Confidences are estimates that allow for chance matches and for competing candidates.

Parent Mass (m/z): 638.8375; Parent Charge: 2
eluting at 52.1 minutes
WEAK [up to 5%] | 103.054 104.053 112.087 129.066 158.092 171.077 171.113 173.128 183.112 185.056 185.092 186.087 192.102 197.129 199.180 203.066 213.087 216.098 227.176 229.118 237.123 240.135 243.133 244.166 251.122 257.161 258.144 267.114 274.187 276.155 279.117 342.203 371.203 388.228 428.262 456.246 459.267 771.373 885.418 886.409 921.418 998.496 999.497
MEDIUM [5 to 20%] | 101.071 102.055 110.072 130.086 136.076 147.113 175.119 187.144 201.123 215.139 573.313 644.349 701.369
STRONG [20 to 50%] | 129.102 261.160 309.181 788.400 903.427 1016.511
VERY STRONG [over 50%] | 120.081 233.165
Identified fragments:
ion	m/z
int. GA-CO	101.071
immonium R-NH3	112.087
immonium F	120.081
int. GA	129.066
y(1)-NH3	158.092
y(1)	175.119
int. DS-H2O	185.056
int. AN	186.087
int. LL-CO	199.180
int. LD-CO	201.123
int. DS	203.066
int. SGA	216.098
int. LL	227.176
int. LD	229.118
a(2)	233.165
y(2)-NH3	257.161
b(2)	261.160
y(2)	274.187
int. LLD	342.203
y(3)-NH3	371.203
y(3)	388.228
y(4)	459.267
y(5)	573.313
y(6)	644.349
y(7)	701.369
y(8)-NH3	771.373
y(8)	788.400
y(9)-H2O	885.418
y(9)-NH3	886.409
y(9)	903.427
y(10)-H2O	998.496
y(10)	1016.511
Possible sequences:
1. FLLDSGANANVR (prob. 99%)
Modified residues: none; Monoisotopic mass: 1275.6571 Da; Bonds covered: 10 of 11; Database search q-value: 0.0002; Neutral mass: 1275.660 Da; Order not shown by the fragments: F1-L2

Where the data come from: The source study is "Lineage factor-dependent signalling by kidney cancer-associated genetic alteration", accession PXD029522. Sample: Homo sapiens. The sample: material: cells; health: clear cell renal cell carcinoma; treatment: anti-HIF2A pull-down. Enzyme used for proteolysis: trypsin. Instrument: Q Exactive (fragmentation by HCD).